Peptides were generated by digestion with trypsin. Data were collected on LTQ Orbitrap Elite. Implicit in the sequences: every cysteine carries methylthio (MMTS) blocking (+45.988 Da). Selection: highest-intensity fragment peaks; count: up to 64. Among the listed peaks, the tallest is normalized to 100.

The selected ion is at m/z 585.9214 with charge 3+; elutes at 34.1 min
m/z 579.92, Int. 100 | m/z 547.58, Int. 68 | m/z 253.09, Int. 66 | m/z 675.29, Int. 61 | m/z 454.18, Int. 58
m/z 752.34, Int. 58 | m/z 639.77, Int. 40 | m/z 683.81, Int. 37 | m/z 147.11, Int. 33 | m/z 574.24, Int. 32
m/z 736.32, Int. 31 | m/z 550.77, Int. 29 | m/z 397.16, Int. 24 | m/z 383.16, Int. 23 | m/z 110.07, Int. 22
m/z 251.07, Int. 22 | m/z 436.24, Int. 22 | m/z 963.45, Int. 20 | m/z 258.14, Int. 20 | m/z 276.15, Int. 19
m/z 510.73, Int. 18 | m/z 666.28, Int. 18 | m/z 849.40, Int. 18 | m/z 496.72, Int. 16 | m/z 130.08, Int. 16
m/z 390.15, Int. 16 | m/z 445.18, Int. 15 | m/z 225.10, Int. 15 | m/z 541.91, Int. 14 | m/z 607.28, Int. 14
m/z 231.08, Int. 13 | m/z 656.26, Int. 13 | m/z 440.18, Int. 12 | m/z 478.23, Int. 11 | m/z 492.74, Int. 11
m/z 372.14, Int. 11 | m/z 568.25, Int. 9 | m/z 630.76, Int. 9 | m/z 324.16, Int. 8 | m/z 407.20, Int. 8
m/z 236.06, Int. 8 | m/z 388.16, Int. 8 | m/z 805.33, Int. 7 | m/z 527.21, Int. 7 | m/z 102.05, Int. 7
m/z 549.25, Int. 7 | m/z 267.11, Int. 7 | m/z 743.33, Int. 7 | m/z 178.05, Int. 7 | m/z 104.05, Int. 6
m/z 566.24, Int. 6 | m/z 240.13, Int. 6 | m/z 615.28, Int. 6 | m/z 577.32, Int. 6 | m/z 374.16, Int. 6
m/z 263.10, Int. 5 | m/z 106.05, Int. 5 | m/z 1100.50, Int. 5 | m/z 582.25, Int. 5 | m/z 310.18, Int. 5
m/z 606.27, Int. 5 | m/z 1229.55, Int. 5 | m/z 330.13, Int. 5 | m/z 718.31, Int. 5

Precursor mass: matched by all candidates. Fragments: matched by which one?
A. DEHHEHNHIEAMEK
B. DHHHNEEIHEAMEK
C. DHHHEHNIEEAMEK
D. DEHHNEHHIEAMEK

Candidate C, DHHHEHNIEEAMEK.

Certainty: 99%
Peak assignments:
* 579.92 = precursor-H2O+++
* 547.58 = y13+++
* 253.09 = b2+
* 675.29 = b11++
* 454.18 = b7++
* 752.34 = y12++
* 639.77 = b10++
* 683.81 = y11++
* 147.11 = y1+
* 736.32 = y6+
* 397.16 = b6++
* 110.07 = imm. H
* 963.45 = y8+
* 276.15 = y2+
* 510.73 = b8++
* 666.28 = b11-H2O++
* 849.40 = y7+
* 130.08 = y1-NH3+
* 390.15 = b3+
* 445.18 = b7-H2O++
* 225.10 = a2+
* 607.28 = y5+
* 656.26 = b5+
* 478.23 = y4+
* 372.14 = b3-H2O+
* 630.76 = b10-H2O++
* 407.20 = y3+
* 388.16 = b6-H2O++
* 805.33 = b13++
* 527.21 = b4+
* 102.05 = imm. E
* 267.11 = int. HE
* 743.33 = y12-H2O++
* 104.05 = imm. M
* 566.24 = b9-H2O++
* 615.28 = y10++
* 1100.50 = y9+
* 606.27 = y10-H2O++
* 1229.55 = y10+
* 330.13 = int. EEA
* 718.31 = y6-H2O+